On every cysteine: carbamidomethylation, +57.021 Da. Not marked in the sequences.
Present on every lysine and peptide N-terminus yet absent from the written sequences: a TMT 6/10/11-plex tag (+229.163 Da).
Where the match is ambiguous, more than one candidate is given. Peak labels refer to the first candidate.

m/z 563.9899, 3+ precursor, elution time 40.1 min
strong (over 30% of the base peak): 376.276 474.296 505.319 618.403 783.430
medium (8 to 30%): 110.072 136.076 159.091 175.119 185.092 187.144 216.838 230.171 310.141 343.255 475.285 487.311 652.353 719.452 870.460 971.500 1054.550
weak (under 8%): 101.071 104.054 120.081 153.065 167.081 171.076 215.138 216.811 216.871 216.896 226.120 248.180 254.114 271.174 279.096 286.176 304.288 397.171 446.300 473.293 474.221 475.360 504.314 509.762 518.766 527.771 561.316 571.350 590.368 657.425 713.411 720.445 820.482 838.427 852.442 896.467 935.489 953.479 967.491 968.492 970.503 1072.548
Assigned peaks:
376.276	y1 +K
505.319	y2 +E
618.403	y3 +I
719.452	y4 +T
343.255	b1 +L
474.296	b2 +M
571.350	b3 +P
783.430	b5 +PD
870.460	b6 +S
971.500	b7 +T
1072.548	b8 +T
487.311	y2-H2O
852.442	b6-H2O
1054.550	b8-H2O
446.300	a2
187.144	internal TI-CO
215.138	internal TI
310.141	internal PPD
397.171	internal PPDS
104.054	immonium M
230.171	intact tag
Interpretation: LMPPDSTTIEK
Probability correct: 99%
Monoisotopic mass: 1688.9425 Da; Precursor mass error: +3.2 ppm; Cleavages seen: 9 of 10; Protein match: ubiquitinyl hydrolase 1 (Usp9x, A0A0G2K2C7); Organism: Rattus norvegicus; Neutral mass: 1688.948 Da

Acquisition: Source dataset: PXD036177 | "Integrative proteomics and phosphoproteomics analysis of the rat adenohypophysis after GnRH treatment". The sample comes from Rattus norvegicus. Sample details: material: adenohypophysis; multiplexed conditions: negative control and GnRH (gonadorelin) treated. Digestion: trypsin. Measured on Q Exactive HF (HCD).